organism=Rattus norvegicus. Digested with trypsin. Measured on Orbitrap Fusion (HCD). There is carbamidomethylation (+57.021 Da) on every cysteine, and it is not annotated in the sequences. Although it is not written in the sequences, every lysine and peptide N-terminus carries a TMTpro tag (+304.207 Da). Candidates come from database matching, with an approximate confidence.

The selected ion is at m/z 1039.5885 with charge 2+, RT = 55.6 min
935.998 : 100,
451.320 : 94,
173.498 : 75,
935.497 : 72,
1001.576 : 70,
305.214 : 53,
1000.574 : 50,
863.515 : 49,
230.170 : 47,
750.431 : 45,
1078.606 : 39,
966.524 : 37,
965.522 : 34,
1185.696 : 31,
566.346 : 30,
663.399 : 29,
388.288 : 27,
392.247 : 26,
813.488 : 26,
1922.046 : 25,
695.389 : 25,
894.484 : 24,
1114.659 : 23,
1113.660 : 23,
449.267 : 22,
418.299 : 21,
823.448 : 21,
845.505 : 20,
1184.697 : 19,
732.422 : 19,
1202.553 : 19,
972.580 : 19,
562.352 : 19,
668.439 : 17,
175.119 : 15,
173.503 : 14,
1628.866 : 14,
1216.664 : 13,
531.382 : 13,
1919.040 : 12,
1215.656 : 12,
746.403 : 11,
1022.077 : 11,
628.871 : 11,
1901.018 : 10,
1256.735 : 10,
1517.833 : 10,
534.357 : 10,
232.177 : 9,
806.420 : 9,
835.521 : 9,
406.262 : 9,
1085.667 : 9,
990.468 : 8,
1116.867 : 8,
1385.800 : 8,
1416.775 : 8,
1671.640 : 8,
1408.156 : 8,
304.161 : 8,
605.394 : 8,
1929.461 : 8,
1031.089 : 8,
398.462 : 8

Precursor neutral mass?
First m/z − 1.00728, then × 2: 2077.162 Da.

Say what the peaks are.
- 305.214: tag ion
- 392.247: b_1
- 449.267: b_2
- 451.320: y_1
- 534.357: a_3
- 562.352: b_3
- 566.346: y_2
- 663.399: b_4
- 695.389: y_3
- 732.422: b_5-H2O
- 750.431: b_5
- 806.420: y_4-NH3
- 823.448: y_4
- 835.521: a_6
- 845.505: b_6-H2O
- 863.515: b_6
- 894.484: y_5
- 965.522: y_6
- 966.524: y_6 isotope
- 972.580: a_7
- 1000.574: b_7
- 1078.606: y_7
- 1085.667: a_8
- 1113.660: b_8
- 1114.659: b_8 isotope
- 1184.697: b_9
- 1215.656: y_8
- 1216.664: y_8 isotope

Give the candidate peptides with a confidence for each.
1) SGLTSLHLAAQEDK (prob. 99%)

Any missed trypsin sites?
Missed cleavages: none.